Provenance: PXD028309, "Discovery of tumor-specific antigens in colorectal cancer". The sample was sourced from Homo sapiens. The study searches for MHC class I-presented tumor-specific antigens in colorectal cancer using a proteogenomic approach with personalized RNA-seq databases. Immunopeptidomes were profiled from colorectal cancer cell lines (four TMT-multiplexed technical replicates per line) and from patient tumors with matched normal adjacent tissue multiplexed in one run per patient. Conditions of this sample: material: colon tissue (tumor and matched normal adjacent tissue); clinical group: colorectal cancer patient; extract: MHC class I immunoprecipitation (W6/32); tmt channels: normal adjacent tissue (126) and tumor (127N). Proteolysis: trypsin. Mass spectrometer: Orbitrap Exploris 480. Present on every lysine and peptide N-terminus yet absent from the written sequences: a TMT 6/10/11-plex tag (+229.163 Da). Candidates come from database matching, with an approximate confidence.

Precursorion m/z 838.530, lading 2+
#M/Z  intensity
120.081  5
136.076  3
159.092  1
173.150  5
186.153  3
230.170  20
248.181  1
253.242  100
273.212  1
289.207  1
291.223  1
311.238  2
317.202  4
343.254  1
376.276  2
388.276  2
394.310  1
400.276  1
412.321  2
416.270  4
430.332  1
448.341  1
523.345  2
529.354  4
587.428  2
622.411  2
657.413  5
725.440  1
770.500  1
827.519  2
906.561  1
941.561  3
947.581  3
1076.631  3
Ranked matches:
1. SVLQLGNIVFK (99%)
Modifications: only the fixed ones | Theoretical neutral mass: 1675.0438 Da | Intensity explained: 30% | Backbone bonds with an ion: 10 of 10 | Protein match: Myosin-11 (MYH11, P35749) | Neutral mass: 1675.045 Da | Specificity: one end was not made by the enzyme
Marked peaks: {"376.276": "y1", "523.345": "y2", "622.411": "y3", "906.561": "y6", "317.202": "b1", "416.270": "b2", "529.354": "b3", "657.413": "b4", "770.500": "b5", "827.519": "b6", "941.561": "b7", "289.207": "a1", "388.276": "a2", "120.081": "immonium F", "230.170": "cleaved tag"}